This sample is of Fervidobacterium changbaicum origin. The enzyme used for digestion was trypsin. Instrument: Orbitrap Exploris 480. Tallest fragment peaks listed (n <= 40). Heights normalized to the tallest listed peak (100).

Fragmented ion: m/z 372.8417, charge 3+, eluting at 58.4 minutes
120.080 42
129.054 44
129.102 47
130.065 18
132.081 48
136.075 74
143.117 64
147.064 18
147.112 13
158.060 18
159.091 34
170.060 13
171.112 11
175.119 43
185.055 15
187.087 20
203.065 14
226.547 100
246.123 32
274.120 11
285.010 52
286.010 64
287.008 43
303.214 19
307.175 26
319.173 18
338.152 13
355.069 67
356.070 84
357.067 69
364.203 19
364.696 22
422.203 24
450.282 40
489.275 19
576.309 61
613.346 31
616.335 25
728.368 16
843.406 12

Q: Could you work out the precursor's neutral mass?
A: The expression (m/z − 1.00728) × 3 evaluates to 1115.503 Da.

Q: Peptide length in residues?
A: 8 residues.

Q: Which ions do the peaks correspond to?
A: imm. F = 120.080; imm. Y = 136.075; imm. W = 159.091; y1 = 175.119; a2 = 246.123; b2 = 274.120; y2 = 303.214; y4++ = 307.175; y5++ = 364.696; y6++ = 422.203; y3 = 450.282; y4 = 613.346; y5 = 728.368; y6 = 843.406

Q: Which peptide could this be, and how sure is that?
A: SWDDYFKR
Confidence in the match: 0.99

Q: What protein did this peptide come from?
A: Deoxycytidylate deaminase (CBS1_03140, A0ABX5QQU1), residues 21 to 28.

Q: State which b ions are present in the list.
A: b2.